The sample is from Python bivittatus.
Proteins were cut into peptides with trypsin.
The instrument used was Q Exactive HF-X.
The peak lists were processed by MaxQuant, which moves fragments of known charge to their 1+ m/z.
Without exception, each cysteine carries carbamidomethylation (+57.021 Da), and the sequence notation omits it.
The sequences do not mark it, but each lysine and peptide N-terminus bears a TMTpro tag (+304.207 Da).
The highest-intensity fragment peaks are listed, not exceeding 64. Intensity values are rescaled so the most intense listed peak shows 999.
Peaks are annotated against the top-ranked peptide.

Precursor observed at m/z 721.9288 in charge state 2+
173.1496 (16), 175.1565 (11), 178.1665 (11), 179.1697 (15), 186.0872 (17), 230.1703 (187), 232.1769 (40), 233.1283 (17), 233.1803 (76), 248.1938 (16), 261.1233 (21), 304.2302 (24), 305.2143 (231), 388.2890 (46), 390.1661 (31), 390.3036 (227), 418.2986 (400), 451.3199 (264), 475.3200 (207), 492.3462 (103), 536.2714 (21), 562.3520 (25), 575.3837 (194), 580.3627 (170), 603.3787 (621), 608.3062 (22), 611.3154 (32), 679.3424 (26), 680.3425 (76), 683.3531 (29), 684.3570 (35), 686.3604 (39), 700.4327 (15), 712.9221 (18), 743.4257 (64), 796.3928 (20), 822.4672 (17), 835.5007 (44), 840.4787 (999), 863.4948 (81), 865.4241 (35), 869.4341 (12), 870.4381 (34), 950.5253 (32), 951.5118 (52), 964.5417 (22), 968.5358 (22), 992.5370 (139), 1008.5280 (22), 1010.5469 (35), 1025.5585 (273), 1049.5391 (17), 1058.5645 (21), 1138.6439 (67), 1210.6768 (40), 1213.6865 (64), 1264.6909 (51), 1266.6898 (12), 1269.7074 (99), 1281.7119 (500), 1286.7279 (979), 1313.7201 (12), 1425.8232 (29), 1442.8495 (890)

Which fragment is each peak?
y4 (840.4787); precursor (1442.8495); b3 (603.3787); b1 (418.2986); y6 (1025.5585); y1 (451.3199); intact tag (305.2143); a1 (390.3036); b2 (475.3200); a3 (575.3837); y2 (580.3627); b6 (992.5370); b5 (863.4948); y3 (743.4257); y5-NH3 (951.5118); a5 (835.5007); y5-H2O (950.5253); PYE internal (390.1661); y2-H2O (562.3520); a6 (964.5417); y5 (968.5358); y6-NH3 (1008.5280); PY internal (261.1233); precursor-H2O^2 (712.9221); PY-CO internal (233.1283); y4-H2O (822.4672); GQ internal (186.0872); b4 (700.4327)

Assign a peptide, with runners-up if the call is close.
IGQPYEK
Est. probability: 0.99
Other contenders: n/a

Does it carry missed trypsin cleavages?
None.